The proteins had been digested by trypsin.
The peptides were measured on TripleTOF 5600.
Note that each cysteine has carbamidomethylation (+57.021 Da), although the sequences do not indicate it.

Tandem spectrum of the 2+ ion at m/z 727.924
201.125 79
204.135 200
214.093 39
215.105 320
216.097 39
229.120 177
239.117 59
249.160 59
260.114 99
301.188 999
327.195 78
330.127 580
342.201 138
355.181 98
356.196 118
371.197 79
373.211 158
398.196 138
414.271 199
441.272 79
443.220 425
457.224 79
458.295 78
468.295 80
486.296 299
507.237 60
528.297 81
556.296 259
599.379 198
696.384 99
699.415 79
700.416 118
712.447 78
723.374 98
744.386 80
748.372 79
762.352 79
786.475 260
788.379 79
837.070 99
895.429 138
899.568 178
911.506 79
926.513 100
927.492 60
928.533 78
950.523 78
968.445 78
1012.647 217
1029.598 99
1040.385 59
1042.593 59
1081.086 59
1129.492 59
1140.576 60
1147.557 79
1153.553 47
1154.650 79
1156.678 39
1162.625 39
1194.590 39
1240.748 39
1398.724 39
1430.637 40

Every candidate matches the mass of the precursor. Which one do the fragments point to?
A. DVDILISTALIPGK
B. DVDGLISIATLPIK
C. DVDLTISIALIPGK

DVDILISTALIPGK, labeled A.

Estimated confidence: very strong
Ions assigned: y3 = 301.188, b3 = 330.127, b4 = 443.220, b2 = 215.105, y8 = 786.475, b5 = 556.296, y10 = 1012.647, y2 = 204.135, y4 = 414.271, y9 = 899.568, int DI = 229.120, int ISTA = 373.211, int DIL = 342.201, int IS = 201.125, y9-H2O^2 = 441.272, b11 = 1154.650, y12 = 1240.748